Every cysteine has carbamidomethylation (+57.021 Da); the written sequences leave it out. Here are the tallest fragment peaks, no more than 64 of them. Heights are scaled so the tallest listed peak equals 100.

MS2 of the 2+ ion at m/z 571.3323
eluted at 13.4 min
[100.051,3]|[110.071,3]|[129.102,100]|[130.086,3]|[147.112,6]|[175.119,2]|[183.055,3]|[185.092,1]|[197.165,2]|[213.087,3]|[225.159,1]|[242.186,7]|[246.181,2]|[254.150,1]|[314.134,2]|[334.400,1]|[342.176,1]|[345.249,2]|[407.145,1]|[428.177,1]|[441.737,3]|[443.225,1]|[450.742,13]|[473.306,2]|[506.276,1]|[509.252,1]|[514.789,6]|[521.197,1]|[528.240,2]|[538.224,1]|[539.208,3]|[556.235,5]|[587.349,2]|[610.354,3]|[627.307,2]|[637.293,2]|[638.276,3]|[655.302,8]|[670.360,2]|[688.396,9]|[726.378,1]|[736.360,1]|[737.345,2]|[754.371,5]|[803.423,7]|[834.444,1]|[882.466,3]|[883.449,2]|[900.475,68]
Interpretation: IKPDTNGAVVK
ID confidence: 0.99
Modifications: none
Monoisotopic mass: 1140.6503 Da
Intensity explained: 82%
Species: Homo sapiens
Observed mass: 1140.650 Da
Peak labels:
- 129.102: y1-H2O
- 130.086: y1-NH3
- 147.112: y1
- 185.092: int. PD-CO
- 213.087: int. PD
- 225.159: b2-NH3
- 242.186: b2
- 246.181: y2
- 314.134: int. PDT
- 342.176: int. NGAV
- 345.249: y3
- 428.177: int. PDTN
- 441.737: y9-H2O++
- 450.742: y9++
- 473.306: y5
- 506.276: y10-NH3++
- 514.789: y10++
- 556.235: int. PDTNGA
- 587.349: y6
- 688.396: y7
- 726.378: b7
- 803.423: y8
- 882.466: y9-H2O
- 883.449: y9-NH3
- 900.475: y9

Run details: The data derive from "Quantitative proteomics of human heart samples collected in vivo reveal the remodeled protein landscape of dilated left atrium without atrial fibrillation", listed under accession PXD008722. The sample under study is from Homo sapiens. Conditions of this sample: material: right atrium biopsy; clinical group: mitral valve regurgitation; fraction: 12. Cleavage enzyme: trypsin. The instrument was Q Exactive, and the fragmentation method was HCD.